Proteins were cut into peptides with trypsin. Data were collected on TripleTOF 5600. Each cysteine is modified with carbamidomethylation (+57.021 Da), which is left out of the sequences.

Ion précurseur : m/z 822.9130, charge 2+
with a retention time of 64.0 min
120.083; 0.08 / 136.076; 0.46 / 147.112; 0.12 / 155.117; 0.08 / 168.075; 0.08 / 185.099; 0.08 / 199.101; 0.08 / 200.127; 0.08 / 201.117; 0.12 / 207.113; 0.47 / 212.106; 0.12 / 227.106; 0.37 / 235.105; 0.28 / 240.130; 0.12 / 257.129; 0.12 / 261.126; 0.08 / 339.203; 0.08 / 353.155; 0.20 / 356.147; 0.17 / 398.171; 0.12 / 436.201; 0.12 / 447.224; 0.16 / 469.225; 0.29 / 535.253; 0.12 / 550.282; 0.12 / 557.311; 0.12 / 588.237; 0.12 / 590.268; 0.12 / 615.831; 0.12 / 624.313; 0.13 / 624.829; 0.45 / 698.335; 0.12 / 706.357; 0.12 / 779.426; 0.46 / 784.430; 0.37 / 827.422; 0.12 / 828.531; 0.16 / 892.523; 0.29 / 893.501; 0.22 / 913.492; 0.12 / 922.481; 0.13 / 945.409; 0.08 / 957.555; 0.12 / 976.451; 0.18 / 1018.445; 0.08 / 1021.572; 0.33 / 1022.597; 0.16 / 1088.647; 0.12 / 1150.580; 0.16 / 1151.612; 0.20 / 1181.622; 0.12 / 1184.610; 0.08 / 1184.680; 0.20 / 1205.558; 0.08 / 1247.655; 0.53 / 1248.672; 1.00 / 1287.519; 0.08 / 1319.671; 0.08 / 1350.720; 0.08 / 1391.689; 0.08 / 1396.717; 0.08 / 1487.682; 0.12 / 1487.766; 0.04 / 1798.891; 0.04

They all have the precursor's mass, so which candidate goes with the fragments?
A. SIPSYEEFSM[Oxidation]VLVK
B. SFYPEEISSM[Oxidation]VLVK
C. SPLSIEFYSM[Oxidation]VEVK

Candidate B, SFYPEEISSM[Oxidation]VLVK.

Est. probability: 0.99
Marked peaks:
  120.083 immonium F
  136.076 immonium Y
  147.112 y1
  207.113 a2
  235.105 b2
  356.147 internal PEE
  398.171 b3
  447.224 internal SM[Oxidation]VL
  469.225 internal PEEI
  779.426 y7
  892.523 y8
  957.555 y9-CH4SO
  1021.572 y9
  1150.580 y10
  1247.655 y11